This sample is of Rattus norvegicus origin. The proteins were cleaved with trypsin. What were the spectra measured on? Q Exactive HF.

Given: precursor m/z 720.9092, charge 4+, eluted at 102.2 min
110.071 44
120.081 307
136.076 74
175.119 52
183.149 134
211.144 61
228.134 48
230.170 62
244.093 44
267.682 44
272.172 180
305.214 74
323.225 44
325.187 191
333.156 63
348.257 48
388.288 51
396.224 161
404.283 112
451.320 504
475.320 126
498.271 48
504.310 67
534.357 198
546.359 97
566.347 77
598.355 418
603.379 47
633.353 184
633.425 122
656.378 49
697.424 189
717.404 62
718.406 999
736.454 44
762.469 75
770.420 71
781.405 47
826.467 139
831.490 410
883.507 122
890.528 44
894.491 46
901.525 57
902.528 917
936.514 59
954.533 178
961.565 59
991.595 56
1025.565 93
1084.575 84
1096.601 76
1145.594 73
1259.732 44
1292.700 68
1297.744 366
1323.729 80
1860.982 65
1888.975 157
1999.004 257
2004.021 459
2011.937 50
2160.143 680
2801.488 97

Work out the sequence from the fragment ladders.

The precursor's neutral mass is 2879.608 Da, given m/z 720.9092 and charge 4+.

y series, C-terminal residue first, counted from water plus a proton (19.018):
y1 451.320: +432.302 = K(+304.21)
y2 598.355: +147.035 = M(+15.99)
y3 697.424: +99.069 = V
y4 826.467: +129.043 = E
y5 954.533: +128.066 = Q
y6 1025.565: +71.032 = A
y7 1096.601: +71.036 = A
y(n) 1323.729: +227.128 = a gap that could be A + R, or L/I + N, or Q + V
Final y -> MH+: 1556.89 = residues left unassigned

In the b series, reading runs from the N-terminus and begins at a proton (1.007):
b1 404.283: +403.276 = V with the terminal +304.21
b2 475.320: +71.037 = A
b3 546.359: +71.039 = A
b4 603.379: +57.020 = G
b5 718.406: +115.027 = D
b6 831.490: +113.084 = L/I
b7 902.528: +71.038 = A
b(n) 1297.744: +395.216 = residues left unassigned

Across the two ladders, b 1297.744 to the complement of y 1323.729: 260.15 = a gap that could be F + L/I

Sequence with mass gaps: [TMTpro]-VAAGDLA[gap 395.216][gap 260.15][gap 227.128]AAQEVM[Oxidation]K[TMTpro]. Mass does not tell L from I, so L stands for either.

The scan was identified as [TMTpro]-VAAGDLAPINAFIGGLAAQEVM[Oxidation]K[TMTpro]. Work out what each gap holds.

PINA weighs 395.217, for the gap of 395.216.
FI weighs 260.152, for the gap of 260.15.
GGL weighs 227.127, for the gap of 227.128.
The peptide's calculated mass is 2879.608 Da.

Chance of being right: 99%
Identified fragments:
Imm-F	120.081
internal PI-CO	183.149
internal PI	211.144
internal IN	228.134
internal AGD	244.093
tag ion	305.214
internal PIN	325.187
internal NAF	333.156
internal APIN	396.224
b1	404.283
y1	451.320
b2	475.320
y2-CH4SO	534.357
b3	546.359
y2	598.355
b4	603.379
y3-CH4SO	633.425
internal PINAFI	656.378
y3	697.424
b5	718.406
y4-CH4SO	762.469
y4	826.467
b6	831.490
y5-CH4SO	890.528
b7	902.528
y5-H2O	936.514
y5	954.533
y6-CH4SO	961.565
y6	1025.565
y7	1096.601
y10-CH4SO	1259.732
b11	1297.744
y10	1323.729